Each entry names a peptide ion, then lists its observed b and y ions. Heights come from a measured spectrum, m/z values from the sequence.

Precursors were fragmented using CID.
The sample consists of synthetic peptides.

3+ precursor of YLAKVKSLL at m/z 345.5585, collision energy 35
132.1019 (I=0.22) y_1
230.6601 (I=0.02) y_4 2+
238.6470 (I=0.03) b_4 2+
245.1860 (I=0.02) y_2
277.1547 (I=0.32) b_2
280.1943 (I=0.12) y_5 2+
288.1812 (I=0.02) b_5 2+
332.2180 (I=0.03) y_3
379.7604 (I=1.00) y_7 2+
395.7447 (I=0.02) b_7 2+
436.3024 (I=0.87) y_8 2+
452.2867 (I=0.33) b_8 2+
460.3130 (I=0.17) y_4
476.2867 (I=0.02) b_4
559.3813 (I=0.09) y_5
575.3552 (I=0.01) b_5

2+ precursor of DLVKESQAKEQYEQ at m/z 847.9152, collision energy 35
276.1190 (I=0.02) y_2
328.1867 (I=0.11) b_3
439.1823 (I=0.12) y_3
456.2816 (I=0.08) b_4
555.7567 (I=0.03) y_9 2+
564.7984 (I=0.02) b_10 2+
567.2409 (I=0.22) y_4
585.3243 (I=0.26) b_5
620.2780 (I=0.10) y_10 2+
628.8277 (I=0.04) b_11 2+
672.3563 (I=0.20) b_6
684.3255 (I=0.62) y_11 2+
696.2835 (I=0.12) y_5
710.3594 (I=0.14) b_12 2+
733.8597 (I=0.24) y_12 2+
774.8807 (I=1.00) b_13 2+
790.4017 (I=0.30) y_13 2+
800.4149 (I=0.27) b_7
824.3785 (I=0.40) y_6
871.4520 (I=0.31) b_8
895.4156 (I=0.40) y_7
999.5469 (I=0.40) b_9
1023.4742 (I=0.09) y_8
1110.5062 (I=0.69) y_9
1128.5895 (I=0.17) b_10
1239.5488 (I=0.44) y_10
1256.6481 (I=0.39) b_11
1367.6438 (I=0.17) y_11
1419.7114 (I=0.26) b_12
1466.7122 (I=0.01) y_12
1548.7540 (I=0.09) b_13

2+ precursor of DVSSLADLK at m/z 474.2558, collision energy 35
215.1026 (I=0.31) b_2
260.1969 (I=0.04) y_2
302.1347 (I=0.05) b_3
367.2082 (I=0.02) y_7 2+
375.2238 (I=0.05) y_3
389.1667 (I=0.01) b_4
446.2609 (I=0.11) y_4
502.2508 (I=0.03) b_5
559.3450 (I=0.05) y_5
573.2878 (I=0.03) b_6
646.3770 (I=0.10) y_6
688.3148 (I=0.03) b_7
733.4091 (I=1.00) y_7
801.3989 (I=0.01) b_8

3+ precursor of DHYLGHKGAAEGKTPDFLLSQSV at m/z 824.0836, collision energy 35
253.0931 (I=0.04) b_2
333.1768 (I=0.03) y_3
416.1565 (I=0.08) b_3
420.2089 (I=0.05) y_4
490.2408 (I=0.03) b_9 2+
525.7594 (I=0.03) b_10 2+
529.2405 (I=0.04) b_4
533.2930 (I=0.04) y_5
586.2620 (I=0.03) b_5
590.2807 (I=0.08) b_11 2+
646.3770 (I=0.09) y_6
682.8389 (I=0.05) b_13 2+
723.3209 (I=0.03) b_6
733.3628 (I=0.14) b_14 2+
781.9067 (I=0.01) y_15 2+
793.4454 (I=0.04) y_7
839.4026 (I=0.11) b_16 2+
851.4158 (I=0.01) b_7
874.4649 (I=0.03) y_17 2+
912.9368 (I=0.15) b_17 2+
942.9943 (I=0.03) y_18 2+
969.4789 (I=0.42) b_18 2+
971.5051 (I=0.11) y_19 2+
979.4744 (I=0.01) b_9
1005.5251 (I=0.06) y_9
1026.0209 (I=1.00) b_19 2+
1028.0471 (I=0.14) y_20 2+
1050.5116 (I=0.03) b_10
1069.5369 (I=0.37) b_20 2+
1106.5729 (I=0.04) y_10
1109.5787 (I=0.19) y_21 2+
1133.5662 (I=0.35) b_21 2+
1178.1083 (I=0.01) y_22 2+
1179.5542 (I=0.03) b_11
1291.6892 (I=0.03) y_12